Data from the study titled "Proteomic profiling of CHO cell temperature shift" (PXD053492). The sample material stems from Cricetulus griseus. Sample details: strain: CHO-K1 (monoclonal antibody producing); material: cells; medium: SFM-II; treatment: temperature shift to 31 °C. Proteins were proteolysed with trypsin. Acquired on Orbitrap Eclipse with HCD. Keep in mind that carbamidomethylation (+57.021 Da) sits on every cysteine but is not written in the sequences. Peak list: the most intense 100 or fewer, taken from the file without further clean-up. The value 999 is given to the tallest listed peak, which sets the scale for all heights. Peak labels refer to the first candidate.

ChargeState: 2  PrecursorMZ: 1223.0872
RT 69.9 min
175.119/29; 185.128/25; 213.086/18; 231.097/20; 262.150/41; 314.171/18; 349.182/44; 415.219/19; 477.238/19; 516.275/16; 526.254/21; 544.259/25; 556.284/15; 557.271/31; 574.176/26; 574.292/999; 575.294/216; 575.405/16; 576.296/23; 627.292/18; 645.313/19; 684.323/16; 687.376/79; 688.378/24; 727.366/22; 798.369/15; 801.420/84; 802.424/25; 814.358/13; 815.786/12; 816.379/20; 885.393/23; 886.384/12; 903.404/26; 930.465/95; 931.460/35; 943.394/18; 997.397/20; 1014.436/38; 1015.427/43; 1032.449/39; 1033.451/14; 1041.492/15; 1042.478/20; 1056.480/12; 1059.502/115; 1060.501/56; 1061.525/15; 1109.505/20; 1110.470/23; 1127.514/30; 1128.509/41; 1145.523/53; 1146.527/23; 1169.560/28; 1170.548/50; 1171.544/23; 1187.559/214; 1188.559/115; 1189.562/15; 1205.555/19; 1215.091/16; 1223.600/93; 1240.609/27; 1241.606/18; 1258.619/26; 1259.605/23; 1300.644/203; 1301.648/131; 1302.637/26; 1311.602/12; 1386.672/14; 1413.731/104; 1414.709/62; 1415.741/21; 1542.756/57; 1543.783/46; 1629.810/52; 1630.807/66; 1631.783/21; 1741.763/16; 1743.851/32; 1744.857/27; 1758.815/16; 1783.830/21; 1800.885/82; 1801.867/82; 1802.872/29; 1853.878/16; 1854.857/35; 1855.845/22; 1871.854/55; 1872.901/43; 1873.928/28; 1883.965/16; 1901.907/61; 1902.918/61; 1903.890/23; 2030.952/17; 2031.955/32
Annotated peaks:
574.292,y5
575.294,y5 13C
1187.559,y10
1300.644,y11
1301.648,y11 13C
1188.559,y10 13C
1059.502,y9
1413.731,y12
930.465,y8
801.420,y7
1800.885,y16
687.376,y6
1630.807,y14 13C
1901.907,y17
1902.918,y17 13C
1542.756,y13
1060.501,y9 13C
1871.854,b17
1145.523,b11
1629.810,y14
1170.548,y10-17
349.182,y3
1015.427,b10-17
1128.509,b11-17
262.150,y2
1032.449,b10
1014.436,b10-18
1854.857,b17-17
931.460,y8 13C
2031.955,y18 13C
1743.851,y15
557.271,y5-17
1127.514,b11-18
175.119,y1
1169.560,y10-18
1744.857,y15 13C
1240.609,b12-18
903.404,b9
1258.619,b12
544.259,b5
185.128,b2
802.424,y7 13C
688.378,y6 13C
576.296,y5 13C2
885.393,b9-18
1146.527,b11 13C
1171.544,y10-17 13C
1855.845,b17-17 13C
526.254,b5-18
1783.830,y16-17
1042.478,y9-17
816.379,b8
231.097,int. ET
415.219,b4
645.313,b6
477.238,y4
213.086,int. ET-18
627.292,b6-18
1241.606,b12-18 13C
314.171,b3
2030.952,y18
684.323,b7-18
1758.815,b16
1741.763,b16-17
1853.878,b17-18
1041.492,y9-18
798.369,b8-18
1189.562,y10 13C2
556.284,y5-18
1033.451,b10 13C
1386.672,b13
886.384,b9-17
Match: LAETETGNSEIIQEENIPQSSR - 99%
Modifications: none
Calculated mass: 2444.1667 Da
Cleavages seen: 20 of 21
Precursor neutral mass: 2444.160 Da
Residues the ladder does not order: L1-A2